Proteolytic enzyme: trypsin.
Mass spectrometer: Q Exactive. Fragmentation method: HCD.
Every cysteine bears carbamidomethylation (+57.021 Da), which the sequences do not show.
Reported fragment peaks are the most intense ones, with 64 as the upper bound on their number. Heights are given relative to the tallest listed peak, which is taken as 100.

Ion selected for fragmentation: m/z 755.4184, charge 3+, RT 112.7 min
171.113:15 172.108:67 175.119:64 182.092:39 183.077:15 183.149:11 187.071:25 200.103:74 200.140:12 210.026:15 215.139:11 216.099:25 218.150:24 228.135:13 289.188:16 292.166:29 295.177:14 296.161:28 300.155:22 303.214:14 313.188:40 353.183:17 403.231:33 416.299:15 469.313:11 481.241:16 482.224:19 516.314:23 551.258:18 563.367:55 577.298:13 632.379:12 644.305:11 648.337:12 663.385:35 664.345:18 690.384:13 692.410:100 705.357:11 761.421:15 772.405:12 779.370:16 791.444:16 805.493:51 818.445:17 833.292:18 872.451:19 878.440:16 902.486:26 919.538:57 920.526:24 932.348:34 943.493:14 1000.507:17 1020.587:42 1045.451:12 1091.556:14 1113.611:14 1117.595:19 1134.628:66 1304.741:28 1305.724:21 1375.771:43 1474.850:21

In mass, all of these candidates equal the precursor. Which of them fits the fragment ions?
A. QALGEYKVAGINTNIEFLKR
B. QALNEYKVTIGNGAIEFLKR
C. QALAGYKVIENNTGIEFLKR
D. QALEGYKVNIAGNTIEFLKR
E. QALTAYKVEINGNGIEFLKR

A. Compare the matched b and y ions: 14 for A, 8 for B, 8 for C, 11 for D and 9 for E.

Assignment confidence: high, 99%
Ion assignments: 171.11 [internal LG] | 172.11 [a2] | 175.12 [y1] | 182.09 [b2-H2O] | 183.08 [b2-NH3] | 187.07 [internal GE] | 200.10 [b2] | 200.14 [y3-NH3++] | 216.10 [internal NT] | 228.14 [internal IN] | 292.17 [internal YK] | 295.18 [b3-H2O] | 296.16 [b3-NH3] | 300.16 [internal LGE] | 303.21 [y2] | 313.19 [b3] | 353.18 [b4-NH3] | 416.30 [y3] | 481.24 [b5-H2O] | 482.22 [b5-NH3] | 563.37 [y4] | 644.31 [b6-H2O] | 692.41 [y5] | 772.41 [b7-H2O] | 805.49 [y6] | 872.45 [b8-NH3] | 919.54 [y7] | 943.49 [b9-NH3] | 1000.51 [b10-NH3] | 1020.59 [y8] | 1117.60 [y9-NH3] | 1134.63 [y9] | 1304.74 [y11] | 1375.77 [y12] | 1474.85 [y13]